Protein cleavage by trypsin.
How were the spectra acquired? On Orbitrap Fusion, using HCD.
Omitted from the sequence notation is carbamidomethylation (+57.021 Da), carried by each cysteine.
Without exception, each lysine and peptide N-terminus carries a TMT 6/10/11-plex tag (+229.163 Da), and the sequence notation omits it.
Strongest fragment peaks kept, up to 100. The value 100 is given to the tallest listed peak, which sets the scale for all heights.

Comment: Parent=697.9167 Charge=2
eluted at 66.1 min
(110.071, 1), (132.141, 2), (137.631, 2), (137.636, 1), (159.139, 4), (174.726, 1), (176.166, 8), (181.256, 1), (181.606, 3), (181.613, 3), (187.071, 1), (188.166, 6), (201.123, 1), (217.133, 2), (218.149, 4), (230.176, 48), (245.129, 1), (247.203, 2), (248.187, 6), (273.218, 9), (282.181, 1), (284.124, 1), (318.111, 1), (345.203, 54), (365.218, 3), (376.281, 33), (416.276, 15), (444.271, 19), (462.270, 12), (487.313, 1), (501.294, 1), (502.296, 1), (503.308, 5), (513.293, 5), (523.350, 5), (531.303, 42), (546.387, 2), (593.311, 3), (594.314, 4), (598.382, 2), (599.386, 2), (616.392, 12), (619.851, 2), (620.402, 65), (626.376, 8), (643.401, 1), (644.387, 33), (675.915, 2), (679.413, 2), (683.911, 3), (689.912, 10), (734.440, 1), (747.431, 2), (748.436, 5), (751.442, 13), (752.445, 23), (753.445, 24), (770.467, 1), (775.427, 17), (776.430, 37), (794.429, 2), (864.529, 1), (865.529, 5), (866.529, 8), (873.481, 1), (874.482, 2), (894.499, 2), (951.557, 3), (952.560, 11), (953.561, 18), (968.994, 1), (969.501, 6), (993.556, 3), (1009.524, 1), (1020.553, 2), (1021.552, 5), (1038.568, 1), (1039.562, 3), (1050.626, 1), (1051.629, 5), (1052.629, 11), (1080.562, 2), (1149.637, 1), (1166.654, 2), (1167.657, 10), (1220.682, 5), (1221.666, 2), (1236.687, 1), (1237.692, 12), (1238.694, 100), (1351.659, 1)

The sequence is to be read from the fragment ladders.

With m/z 697.9167 and charge 2+, the precursor has a neutral mass of 1393.819 Da.

We read the y series from the C-terminus, starting from water plus a proton (19.018):
y1 376.281: +357.263 = K(+229.16)
y2 523.350: +147.069 = F
y3 620.402: +97.052 = P
y4 751.442: +131.040 = M
y5 864.529: +113.087 = L/I
y6 951.557: +87.028 = S
y7 1050.626: +99.069 = V
What is left from the last y ion to MH+: 344.20 = D with the terminal +229.16

Series: b; read from: N-terminus; start: a proton (1.007):
b1 345.203: +344.196 = D with the terminal +229.16
b2 444.271: +99.068 = V
b3 531.303: +87.032 = S
b4 644.387: +113.084 = L/I
b5 775.427: +131.040 = M
From: last b ion; to: whole peptide (MH+ - H2O); difference: 601.39 = a gap, not read here

Record: peptide DVSIMPFK, matched; mass 1393.805 Da, calculated. The masses do not tell L from I, so that choice is not read from the ladders.

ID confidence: firm
Ion assignments:
y3	620.402
b1	345.203
b3	531.303
y1	376.281
b4	644.387
b2	444.271
b5	775.427
a2	416.276
y4	751.442
a4	616.392
b4-H2O	626.376
b3-H2O	513.293
y2	523.350
a3	503.308
y6	951.557
a5	747.431
y5	864.529
y7	1050.626